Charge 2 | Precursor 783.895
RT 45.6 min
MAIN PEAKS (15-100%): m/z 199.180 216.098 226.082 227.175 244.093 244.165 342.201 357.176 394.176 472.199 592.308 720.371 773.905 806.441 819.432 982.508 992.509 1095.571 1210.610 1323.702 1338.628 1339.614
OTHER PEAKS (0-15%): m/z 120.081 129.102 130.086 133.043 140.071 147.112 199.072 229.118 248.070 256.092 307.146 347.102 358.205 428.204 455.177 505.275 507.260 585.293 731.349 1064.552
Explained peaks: y1 +K (147.112); y2 +C[Carbamidomethyl] (307.146); y3 +S (394.176); y4 +L (507.260); y6 +NV (720.371); y7 +V (819.432); y8 +Y (982.508); y9 +L (1095.571); y10 +D (1210.610); y11 +L (1323.702); b2 +NE (244.093); b3 +L (357.176); b4 +D (472.199); b5 +L (585.293); y1-H2O (129.102); y1-NH3 (130.086); b2-H2O (226.082); b4-NH3 (455.177); a2 (216.098); int LD (229.118); int SC[Carbamidomethyl] (248.070); int LDL (342.201); immonium C(cam) (133.043)
First choice: NELDLYVNVLSC[Carbamidomethyl]K, probability 99%
Molecular formula: C68H111N17O23S | Intensity explained: 53% | Bond coverage: 10 of 12 | Order not shown by the fragments: N1-E2, N8-V9

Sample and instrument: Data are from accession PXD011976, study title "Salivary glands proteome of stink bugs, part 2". The origin of the sample is Nezara viridula. Experimental condition: material: salivary glands; sex and stage: mature female; extract: soluble protein extract, trypsin digest. Digested with trypsin. The instrument was Q Exactive Plus.